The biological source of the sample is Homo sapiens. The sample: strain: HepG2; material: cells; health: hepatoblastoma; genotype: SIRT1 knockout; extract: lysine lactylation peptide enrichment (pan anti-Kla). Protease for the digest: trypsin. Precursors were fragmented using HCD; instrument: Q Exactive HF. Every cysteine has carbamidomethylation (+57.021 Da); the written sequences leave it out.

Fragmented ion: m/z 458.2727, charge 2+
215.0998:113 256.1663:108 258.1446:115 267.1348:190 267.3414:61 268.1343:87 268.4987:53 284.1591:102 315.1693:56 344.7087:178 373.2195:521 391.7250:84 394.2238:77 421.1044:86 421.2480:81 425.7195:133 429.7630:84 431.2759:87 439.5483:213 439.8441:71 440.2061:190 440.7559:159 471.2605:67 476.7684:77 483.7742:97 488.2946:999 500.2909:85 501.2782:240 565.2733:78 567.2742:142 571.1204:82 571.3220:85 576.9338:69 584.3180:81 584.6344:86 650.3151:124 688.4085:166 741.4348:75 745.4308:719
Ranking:
1. GLGK[+72.0211]GGAKR | 0.75
Ions assigned: 431.2759 (y4) | 488.2946 (y5) | 688.4085 (y6) | 344.7087 (y6^2) | 745.4308 (y7) | 373.2195 (y7^2) | 429.7630 (y8^2) | 741.4348 (b8) | 471.2605 (y5-NH3) | 421.2480 (y8-NH3^2) | 258.1446 (internal-GK[+72.0211]) | 315.1693 (internal-GK[+72.0211]G)